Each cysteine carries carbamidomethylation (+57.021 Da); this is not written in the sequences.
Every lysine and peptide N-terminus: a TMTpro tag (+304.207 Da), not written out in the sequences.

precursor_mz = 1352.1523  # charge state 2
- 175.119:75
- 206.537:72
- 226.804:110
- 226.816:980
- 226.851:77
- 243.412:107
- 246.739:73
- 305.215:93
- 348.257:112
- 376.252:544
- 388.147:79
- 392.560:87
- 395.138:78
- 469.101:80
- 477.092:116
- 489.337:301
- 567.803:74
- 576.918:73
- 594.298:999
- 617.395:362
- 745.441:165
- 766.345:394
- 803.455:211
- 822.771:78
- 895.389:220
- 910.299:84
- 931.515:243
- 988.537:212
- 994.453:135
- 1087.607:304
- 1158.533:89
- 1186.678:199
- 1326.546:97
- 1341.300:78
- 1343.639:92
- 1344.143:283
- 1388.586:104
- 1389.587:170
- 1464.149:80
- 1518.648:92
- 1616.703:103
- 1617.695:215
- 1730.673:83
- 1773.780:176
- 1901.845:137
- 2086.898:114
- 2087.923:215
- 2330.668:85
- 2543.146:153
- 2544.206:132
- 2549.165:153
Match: ALQGEQGVVECAYVEGDGQYAR
How sure: 0.99
Next best: none close
Modifications: only the fixed ones | Chemical formula: C109[13C]7H180N30[15N]2O40S | Theoretical neutral mass: 2702.2931 Da | Explained intensity: 57% | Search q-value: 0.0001 | Measured neutral mass: 2702.290 Da
Peak annotations:
y_1+: 175.119
tag ion: 305.215
a_1+: 348.257
b_1+: 376.252
internal CAY: 395.138
b_2+: 489.337
y_5+: 594.298
b_3+: 617.395
y_7+: 766.345
b_5+: 803.455
y_8+: 895.389
b_6+: 931.515
b_7+: 988.537
y_9+: 994.453
b_8+: 1087.607
b_9+: 1186.678
p-NH3++: 1343.639
p-NH3++ isotope: 1344.143
y_12+: 1388.586
y_12+ isotope: 1389.587
y_14+: 1616.703
y_19+: 2086.898

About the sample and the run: Digested with trypsin. The instrument in this experiment was Orbitrap Fusion Lumos.